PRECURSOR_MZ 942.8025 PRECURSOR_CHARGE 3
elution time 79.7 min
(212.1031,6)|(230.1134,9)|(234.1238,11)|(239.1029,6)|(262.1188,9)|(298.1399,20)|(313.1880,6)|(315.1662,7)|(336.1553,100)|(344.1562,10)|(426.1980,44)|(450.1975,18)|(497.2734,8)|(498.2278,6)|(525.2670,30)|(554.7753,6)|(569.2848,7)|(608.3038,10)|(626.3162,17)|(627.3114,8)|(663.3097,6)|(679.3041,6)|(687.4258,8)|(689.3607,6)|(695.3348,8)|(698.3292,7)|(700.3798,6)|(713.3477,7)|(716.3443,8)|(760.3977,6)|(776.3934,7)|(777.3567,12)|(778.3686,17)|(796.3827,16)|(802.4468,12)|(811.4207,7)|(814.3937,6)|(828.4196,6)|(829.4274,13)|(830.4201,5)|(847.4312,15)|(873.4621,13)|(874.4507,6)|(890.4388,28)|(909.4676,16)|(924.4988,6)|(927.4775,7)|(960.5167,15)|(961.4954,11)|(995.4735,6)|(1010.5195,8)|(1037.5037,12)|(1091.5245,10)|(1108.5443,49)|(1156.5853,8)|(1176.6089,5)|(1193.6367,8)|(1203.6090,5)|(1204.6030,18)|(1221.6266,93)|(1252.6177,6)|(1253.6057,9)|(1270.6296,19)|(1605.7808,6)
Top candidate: NFSADKNIFAIPAEQVTSTITQNPGY (probable, 90%)
Modifications: none | Error: -0.5 ppm | Intensity explained: 62% | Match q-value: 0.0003 | Protein: Outer membrane protein (PBR_0331, D8DXY2) | Location: 512-537 | Order taken from the database: N1-F2, S3-K6, P12-I20, T21-Q22, G25-Y26
Annotation: 212.1031 -> int(NP); 230.1134 -> int(TQ); 234.1238 -> a2; 239.1029 -> y2; 262.1188 -> b2; 298.1399 -> int(PAE); 315.1662 -> int(ADK); 336.1553 -> y3; 344.1562 -> int(TQN); 426.1980 -> int(PAEQ); 450.1975 -> y4; 525.2670 -> int(PAEQV); 554.7753 -> b10^2; 626.3162 -> int(PAEQVT); 663.3097 -> b6; 679.3041 -> y6; 777.3567 -> b7; 890.4388 -> b8; 1037.5037 -> b9; 1091.5245 -> b10-17; 1108.5443 -> b10; 1193.6367 -> a11; 1203.6090 -> b11-18; 1204.6030 -> b11-17; 1221.6266 -> b11; 1605.7808 -> y15

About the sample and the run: The sample analysed here came from Segatella baroniae B14. Sample details: strain: B14; material: cells; medium: M2-B. Digestion enzyme: trypsin. Mass spectrometer Q Exactive HF, fragmentation HCD.